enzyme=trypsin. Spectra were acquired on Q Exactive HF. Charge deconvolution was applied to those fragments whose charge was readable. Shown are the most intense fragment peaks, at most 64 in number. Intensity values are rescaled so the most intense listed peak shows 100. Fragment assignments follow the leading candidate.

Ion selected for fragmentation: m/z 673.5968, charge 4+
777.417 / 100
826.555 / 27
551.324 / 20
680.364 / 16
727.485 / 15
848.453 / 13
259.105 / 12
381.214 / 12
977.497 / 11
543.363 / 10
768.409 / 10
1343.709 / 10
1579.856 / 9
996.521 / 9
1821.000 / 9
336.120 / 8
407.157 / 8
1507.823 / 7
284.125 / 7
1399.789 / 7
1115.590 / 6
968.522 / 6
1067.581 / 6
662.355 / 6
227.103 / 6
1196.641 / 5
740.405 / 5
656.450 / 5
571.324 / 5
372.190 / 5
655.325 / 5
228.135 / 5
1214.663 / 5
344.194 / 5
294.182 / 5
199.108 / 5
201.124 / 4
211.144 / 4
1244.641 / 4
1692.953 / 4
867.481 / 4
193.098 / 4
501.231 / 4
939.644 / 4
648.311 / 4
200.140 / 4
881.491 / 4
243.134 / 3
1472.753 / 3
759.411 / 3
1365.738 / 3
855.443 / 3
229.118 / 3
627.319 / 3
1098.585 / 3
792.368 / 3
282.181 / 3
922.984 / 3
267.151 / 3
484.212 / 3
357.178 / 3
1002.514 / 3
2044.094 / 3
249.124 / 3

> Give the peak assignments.
y2 at 294.18 | y3 at 381.21 | y5 at 551.32 | y6 at 680.36 | y7 at 777.42 | y8 at 848.45 | y9 at 977.50 | y13 at 1399.79 | y19 at 2044.09 | b3 at 259.11 | b4 at 372.19 | b5 at 501.23 | y6-H2O at 662.36 | y7-H2O at 759.41 | a4 at 344.19 | internal PE-CO at 199.11 | internal NL-CO at 200.14 | internal SL at 201.12 | internal PI at 211.14 | internal PE at 227.10 | internal NL at 228.14 | internal VE at 229.12 | internal LE at 243.13 | internal PEG at 284.13 | internal NLE at 357.18

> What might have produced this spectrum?
GSNLEFSLGYSHPILVEAPEGISFK
Estimated probability: 0.99
Close rivals: n/a

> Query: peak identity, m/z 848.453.
The identity of the m/z 848.453 peak is y8: the last 8 residues (APEGISFK), charge 1+.